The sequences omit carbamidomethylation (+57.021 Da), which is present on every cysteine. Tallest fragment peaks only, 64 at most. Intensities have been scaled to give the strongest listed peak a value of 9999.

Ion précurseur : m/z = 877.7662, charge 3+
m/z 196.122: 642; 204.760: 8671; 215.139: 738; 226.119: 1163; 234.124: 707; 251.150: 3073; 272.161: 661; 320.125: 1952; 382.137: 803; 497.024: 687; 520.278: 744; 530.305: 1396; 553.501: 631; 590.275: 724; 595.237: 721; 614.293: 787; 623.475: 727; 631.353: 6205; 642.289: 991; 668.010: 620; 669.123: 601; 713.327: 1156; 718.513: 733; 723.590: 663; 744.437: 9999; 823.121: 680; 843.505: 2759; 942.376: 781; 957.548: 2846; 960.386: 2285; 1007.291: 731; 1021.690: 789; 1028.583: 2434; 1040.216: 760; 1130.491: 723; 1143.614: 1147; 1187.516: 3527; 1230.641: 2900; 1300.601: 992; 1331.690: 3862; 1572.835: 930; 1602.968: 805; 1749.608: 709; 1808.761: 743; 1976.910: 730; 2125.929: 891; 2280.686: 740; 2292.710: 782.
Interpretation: LHEDFACSVAGITSDANVLTNQLR (confidence 99%)
Modifications: only the fixed ones | Elemental formula: C111H179N33O39S | Precursor mass error: +0.3 ppm | Share of listed intensity explained: 64% | Bonds covered: 16 of 23 | Observed mass: 2630.277 Da
What each peak is: y6 = 744.437 | y5 = 631.353 | y12 = 1331.690 | b11 = 1187.516 | b2 = 251.150 | y11 = 1230.641 | y8 = 957.548 | y7 = 843.505 | y9 = 1028.583 | b8 = 960.386 | y4 = 530.305 | b6 = 713.327 | y10 = 1143.614 | b12 = 1300.601 | b5 = 642.289 | y15 = 1572.835 | int HED = 382.137 | a5 = 614.293 | b8-H2O = 942.376 | int IT = 215.139 | b10 = 1130.491 | int GIT = 272.161

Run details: Enzymatic digestion was performed using trypsin. Acquired on Q Exactive.